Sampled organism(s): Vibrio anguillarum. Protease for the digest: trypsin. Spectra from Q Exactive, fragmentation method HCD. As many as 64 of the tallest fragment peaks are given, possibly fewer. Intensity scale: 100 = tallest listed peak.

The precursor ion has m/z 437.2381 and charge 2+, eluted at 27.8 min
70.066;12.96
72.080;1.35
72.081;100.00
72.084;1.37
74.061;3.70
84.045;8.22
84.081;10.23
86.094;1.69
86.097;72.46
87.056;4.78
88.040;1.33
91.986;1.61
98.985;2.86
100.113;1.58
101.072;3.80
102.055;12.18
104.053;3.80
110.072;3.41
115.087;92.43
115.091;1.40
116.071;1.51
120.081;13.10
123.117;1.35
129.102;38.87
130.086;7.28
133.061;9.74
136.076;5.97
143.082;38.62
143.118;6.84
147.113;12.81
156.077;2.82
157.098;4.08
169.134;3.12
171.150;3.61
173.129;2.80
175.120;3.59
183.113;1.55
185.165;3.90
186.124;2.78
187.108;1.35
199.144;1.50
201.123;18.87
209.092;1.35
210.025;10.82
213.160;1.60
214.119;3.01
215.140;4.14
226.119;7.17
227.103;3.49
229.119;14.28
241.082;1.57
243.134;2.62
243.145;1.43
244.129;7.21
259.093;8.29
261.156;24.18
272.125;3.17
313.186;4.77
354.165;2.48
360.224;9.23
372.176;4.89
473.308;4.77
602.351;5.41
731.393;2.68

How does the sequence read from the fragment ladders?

Taking the precursor at m/z 437.2381 with its charge of 2+, we get a neutral mass of 872.462 Da.

Take water plus a proton (19.018) as the start and read the y series from the C-terminus:
y1 147.113: +128.095 = K
y2 261.156: +114.043 = N
y3 360.224: +99.068 = V
y4 473.308: +113.084 = L/I
y5 602.351: +129.043 = E
y6 731.393: +129.042 = E
What is left from the last y ion to MH+: 142.08 = a mass that would fit A + A

The b-ion series, read from the N-terminus, with a start of 1.007 (one proton):
b ion 143.082: +142.075 = a mass that would fit A + A
b ion 272.125: +129.043 = E

These singly charged ions give only part of the sequence: <gap 142.075>EELVNK. Each L may be isoleucine.

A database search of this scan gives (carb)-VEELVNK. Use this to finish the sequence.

142.075 = (carb)-V (calculated 142.074)
Its calculated mass is 872.460 Da, and the precursor gives 872.462.

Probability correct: 0.90
Fragment assignments: 147.113 = y1 +K; 261.156 = y2 +N; 360.224 = y3 +V; 473.308 = y4 +L; 602.351 = y5 +E; 731.393 = y6 +E; 143.082 = b1 +(carb)-V; 272.125 = b2 +E; 129.102 = y1-H2O; 130.086 = y1-NH3; 243.145 = y2-H2O; 115.087 = a1; 244.129 = a2; 185.165 = internal LV-CO; 186.124 = internal VN-CO; 213.160 = internal LV; 214.119 = internal VN; 215.140 = internal EL-CO; 241.082 = internal EE-H2O; 243.134 = internal EL; 259.093 = internal EE; 354.165 = internal EEL-H2O; 372.176 = internal EEL; 72.081 = immonium V; 84.045 = immonium E-H2O; 84.081 = immonium K-NH3; 86.097 = immonium L/I; 87.056 = immonium N; 102.055 = immonium E